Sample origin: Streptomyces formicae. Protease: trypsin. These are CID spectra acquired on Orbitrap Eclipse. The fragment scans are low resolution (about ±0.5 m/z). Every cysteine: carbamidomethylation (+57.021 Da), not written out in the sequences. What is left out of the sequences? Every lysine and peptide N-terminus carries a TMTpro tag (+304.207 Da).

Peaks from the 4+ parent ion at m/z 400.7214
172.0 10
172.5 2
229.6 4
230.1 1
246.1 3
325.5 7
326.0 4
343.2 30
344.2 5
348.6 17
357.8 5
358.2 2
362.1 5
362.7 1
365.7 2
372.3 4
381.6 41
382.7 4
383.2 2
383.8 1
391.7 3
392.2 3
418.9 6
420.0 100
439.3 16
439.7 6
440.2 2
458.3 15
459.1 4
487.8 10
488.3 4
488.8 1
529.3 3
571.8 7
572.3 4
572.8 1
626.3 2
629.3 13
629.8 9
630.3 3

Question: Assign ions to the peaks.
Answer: 172.0 [y3 2+], 246.1 [y2], 343.2 [y3], 362.1 [y7 2+], 381.6 [b8 3+], 418.9 [y8 2+], 420.0 [b9 3+], 439.3 [b5 2+], 458.3 [y4], 459.1 [y4 isotope], 487.8 [b6 2+ or y9 2+], 529.3 [y5], 571.8 [b8 2+], 626.3 [y6], 629.3 [b9 2+]

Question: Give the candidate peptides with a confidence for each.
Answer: ANHHLPPADPAR
Confidence: almost certain

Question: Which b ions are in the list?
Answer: b5, b8 and b9.